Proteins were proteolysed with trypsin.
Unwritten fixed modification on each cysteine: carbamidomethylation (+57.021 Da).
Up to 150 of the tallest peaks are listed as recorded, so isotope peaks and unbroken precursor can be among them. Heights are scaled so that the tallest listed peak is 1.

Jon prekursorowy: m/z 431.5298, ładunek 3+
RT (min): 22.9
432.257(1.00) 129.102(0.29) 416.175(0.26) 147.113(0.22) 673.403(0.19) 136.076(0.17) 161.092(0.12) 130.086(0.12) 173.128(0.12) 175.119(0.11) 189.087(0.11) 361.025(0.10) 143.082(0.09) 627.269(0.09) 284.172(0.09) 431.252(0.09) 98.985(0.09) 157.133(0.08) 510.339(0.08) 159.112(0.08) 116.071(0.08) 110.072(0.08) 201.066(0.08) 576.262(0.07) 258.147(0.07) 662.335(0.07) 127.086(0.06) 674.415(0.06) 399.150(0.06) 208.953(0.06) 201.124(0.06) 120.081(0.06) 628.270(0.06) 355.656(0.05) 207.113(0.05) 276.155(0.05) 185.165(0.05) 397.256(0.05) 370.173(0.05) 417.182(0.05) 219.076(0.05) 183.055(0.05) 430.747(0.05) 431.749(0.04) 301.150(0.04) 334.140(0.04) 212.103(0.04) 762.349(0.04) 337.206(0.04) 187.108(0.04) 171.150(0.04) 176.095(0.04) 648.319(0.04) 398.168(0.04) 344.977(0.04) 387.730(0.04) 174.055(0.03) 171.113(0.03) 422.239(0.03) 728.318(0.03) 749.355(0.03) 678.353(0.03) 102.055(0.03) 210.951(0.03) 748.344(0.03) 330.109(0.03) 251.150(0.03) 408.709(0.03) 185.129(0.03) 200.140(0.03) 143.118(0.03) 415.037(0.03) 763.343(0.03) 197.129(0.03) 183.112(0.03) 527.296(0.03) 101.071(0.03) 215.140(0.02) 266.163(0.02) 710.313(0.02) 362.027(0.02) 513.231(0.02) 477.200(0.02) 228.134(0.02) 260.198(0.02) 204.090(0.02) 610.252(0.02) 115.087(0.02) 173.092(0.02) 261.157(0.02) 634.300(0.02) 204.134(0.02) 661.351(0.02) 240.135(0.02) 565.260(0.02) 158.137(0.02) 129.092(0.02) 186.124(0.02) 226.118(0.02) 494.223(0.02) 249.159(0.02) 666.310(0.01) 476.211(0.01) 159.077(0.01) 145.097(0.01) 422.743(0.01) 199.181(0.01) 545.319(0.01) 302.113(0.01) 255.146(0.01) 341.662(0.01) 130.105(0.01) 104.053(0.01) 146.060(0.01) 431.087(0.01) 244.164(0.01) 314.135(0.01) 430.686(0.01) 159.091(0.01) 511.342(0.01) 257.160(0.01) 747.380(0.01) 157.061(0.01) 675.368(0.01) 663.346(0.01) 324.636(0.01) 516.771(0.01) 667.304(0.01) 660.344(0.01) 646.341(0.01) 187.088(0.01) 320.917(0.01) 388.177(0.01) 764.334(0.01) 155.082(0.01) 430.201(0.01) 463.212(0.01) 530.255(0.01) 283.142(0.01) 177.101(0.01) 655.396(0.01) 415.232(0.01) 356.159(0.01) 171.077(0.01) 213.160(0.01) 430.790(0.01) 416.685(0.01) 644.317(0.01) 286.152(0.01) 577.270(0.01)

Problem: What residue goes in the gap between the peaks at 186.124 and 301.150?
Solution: Observed 115.026, residue mass 115.027, matched to aspartate (D).

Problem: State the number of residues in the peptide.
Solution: 11 residues long.

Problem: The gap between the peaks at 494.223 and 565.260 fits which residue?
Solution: A gap of 71.037 fits alanine (A), residue mass 71.037.

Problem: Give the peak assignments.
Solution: 147.113 y_1; 276.155 y_2; 494.223 y_3; 565.260 y_4; 666.310 y_5; 186.124 b_2; 301.150 b_3; 416.175 b_4; 513.231 b_5; 627.269 b_6; 314.135 b_6^2; 728.318 b_7; 129.102 y_1-18; 130.086 y_1-17; 258.147 y_2-18; 476.211 y_3-18; 477.200 y_3-17; 762.349 y_6-18; 283.142 b_3-18; 398.168 b_4-18; 399.150 b_4-17; 610.252 b_6-17; 710.313 b_7-18; 355.656 b_7-18^2; 102.055 Imm-E; 159.091 Imm-W; 130.105 y_1-18 13C; 356.159 b_7-18^2 13C; 417.182 b_4 13C; 628.270 b_6 13C

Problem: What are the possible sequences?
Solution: KGDDPNTAW(+31.99)EK
Confidence: highly likely, 90%

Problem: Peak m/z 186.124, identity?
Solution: The m/z 186.124 peak is b_2, meaning the first 2 residues (KG), charge 1+.